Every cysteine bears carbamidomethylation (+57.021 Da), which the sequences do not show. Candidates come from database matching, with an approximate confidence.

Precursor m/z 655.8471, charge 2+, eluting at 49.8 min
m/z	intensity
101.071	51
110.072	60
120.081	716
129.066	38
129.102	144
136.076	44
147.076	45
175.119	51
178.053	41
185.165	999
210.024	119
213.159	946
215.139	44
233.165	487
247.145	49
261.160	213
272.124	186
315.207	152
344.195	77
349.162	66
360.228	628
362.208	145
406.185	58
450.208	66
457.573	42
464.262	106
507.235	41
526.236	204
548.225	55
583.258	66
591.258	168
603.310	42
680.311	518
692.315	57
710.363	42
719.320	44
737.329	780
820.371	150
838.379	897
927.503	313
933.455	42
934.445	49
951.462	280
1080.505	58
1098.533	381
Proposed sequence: LVFLTGPGHGGQGA
Estimated confidence: 99%
Next best: none
Chemical formula: C59H91N17O17
Theoretical neutral mass: 1309.6779 Da
Precursor error: +1.3 ppm
Bond coverage: 8 of 13
From protein: FHA domain-containing protein (RAM_25405, A0A9R0UA78)
Protein positions: 140-153
Organism: Amycolatopsis mediterranei
Peptide ends: one end was not made by the enzyme
Order not shown by the fragments: L1-V2, H9-Q12, G13-A14
Peak identities: imm(Q) at 101.071, imm(H) at 110.072, imm(F) at 120.081, y2-H2O at 129.066, y2 at 147.076, a2 at 185.165, b2 at 213.159, internal LT at 215.139, internal FL-CO at 233.165, internal VF at 247.145, internal FL at 261.160, internal FLT-H2O at 344.195, internal GPGH at 349.162, b3 at 360.228, internal FLT at 362.208, internal PGHGG at 406.185, y6 at 526.236, y7 at 583.258, y8 at 680.311, y9 at 737.329, y10-H2O at 820.371, y10 at 838.379, y11-H2O at 933.455, y11-NH3 at 934.445, y11 at 951.462, y12 at 1098.533

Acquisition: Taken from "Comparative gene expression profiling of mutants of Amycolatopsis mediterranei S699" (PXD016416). Biological source: Amycolatopsis mediterranei S699. Conditions of this sample: material: cells. Proteolytic enzyme: trypsin. The measurements were made on Q Exactive.